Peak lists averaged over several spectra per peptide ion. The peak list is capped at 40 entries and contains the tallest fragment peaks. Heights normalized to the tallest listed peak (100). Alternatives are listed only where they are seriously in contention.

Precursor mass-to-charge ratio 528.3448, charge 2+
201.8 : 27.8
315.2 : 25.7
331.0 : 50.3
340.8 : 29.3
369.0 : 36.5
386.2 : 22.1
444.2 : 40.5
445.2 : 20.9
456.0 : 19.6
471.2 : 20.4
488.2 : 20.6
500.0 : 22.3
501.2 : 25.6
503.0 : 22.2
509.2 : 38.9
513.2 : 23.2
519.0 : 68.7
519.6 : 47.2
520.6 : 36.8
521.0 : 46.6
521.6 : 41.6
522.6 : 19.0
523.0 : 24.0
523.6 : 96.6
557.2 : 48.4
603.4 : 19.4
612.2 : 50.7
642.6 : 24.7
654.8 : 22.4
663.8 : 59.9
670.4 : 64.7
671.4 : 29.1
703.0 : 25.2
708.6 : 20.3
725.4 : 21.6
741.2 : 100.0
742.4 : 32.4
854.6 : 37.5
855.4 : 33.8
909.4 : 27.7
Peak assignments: 331.0 -> y3, 444.2 -> y4, 557.2 -> y5, 670.4 -> y6, 741.2 -> y7, 854.6 -> y8, 201.8 -> b2, 315.2 -> b3, 386.2 -> b4, 612.2 -> b6, 725.4 -> b7, 909.4 -> b9, 369.0 -> b4-NH3, 519.0 -> precursor-H2O++, 671.4 -> y6 iso1
Proposed peptide: SNLALLLALK (prob. 99%)
PTMs: none; Molecular formula: C49H90N12O13; Calculated monoisotopic mass: 1054.6750 Da; Bonds covered: 7 of 9; Order not shown by the fragments: S1-N2, A8-L9

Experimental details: The analysed material came from Danio rerio. Fragmentation = CID. Fragment tolerance: 0.5 m/z.